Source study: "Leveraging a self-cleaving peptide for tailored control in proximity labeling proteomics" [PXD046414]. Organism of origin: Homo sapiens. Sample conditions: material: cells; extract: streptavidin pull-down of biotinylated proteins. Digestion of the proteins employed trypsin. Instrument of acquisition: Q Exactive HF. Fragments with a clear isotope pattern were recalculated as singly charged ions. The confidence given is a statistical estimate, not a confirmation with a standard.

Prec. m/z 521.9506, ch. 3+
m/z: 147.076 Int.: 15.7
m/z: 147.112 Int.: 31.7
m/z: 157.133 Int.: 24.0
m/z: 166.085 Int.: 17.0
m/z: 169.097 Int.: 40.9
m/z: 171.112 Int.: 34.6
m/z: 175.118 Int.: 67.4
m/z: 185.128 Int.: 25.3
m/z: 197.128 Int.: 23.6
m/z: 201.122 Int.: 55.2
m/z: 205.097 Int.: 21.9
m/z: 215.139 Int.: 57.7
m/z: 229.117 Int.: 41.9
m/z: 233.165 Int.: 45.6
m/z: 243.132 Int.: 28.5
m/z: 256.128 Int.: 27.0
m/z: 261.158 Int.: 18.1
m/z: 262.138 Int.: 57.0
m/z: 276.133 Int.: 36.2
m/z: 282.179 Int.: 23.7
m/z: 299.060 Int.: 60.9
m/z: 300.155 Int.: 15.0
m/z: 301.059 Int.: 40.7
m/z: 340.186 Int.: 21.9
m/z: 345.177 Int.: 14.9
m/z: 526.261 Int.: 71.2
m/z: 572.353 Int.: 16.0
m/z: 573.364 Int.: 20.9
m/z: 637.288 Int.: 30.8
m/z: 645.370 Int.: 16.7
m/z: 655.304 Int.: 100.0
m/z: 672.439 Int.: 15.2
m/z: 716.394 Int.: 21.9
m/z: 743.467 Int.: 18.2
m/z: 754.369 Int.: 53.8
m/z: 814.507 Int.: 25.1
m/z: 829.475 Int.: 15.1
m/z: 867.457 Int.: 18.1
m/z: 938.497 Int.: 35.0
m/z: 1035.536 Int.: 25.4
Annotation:
175.118,y(1) +R
526.261,y(4) +TYS
655.304,y(5) +E
754.369,y(6) +V
867.457,y(7) +L
938.497,y(8) +A
1035.536,y(9) +P
345.177,b(4)
637.288,y(5)-H2O
256.128,b(3)-H2O
147.076,a(2)
282.179,int LAP
Sequences that fit: {"SSVALAPALVETYSR": "99%"}
Precursor error: -0.3 ppm; Explained intensity: 36%; Bonds covered: 8 of 14; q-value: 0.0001; Taxon: Homo sapiens; Order taken from the database: S1-A4, L5-A6, T12-S14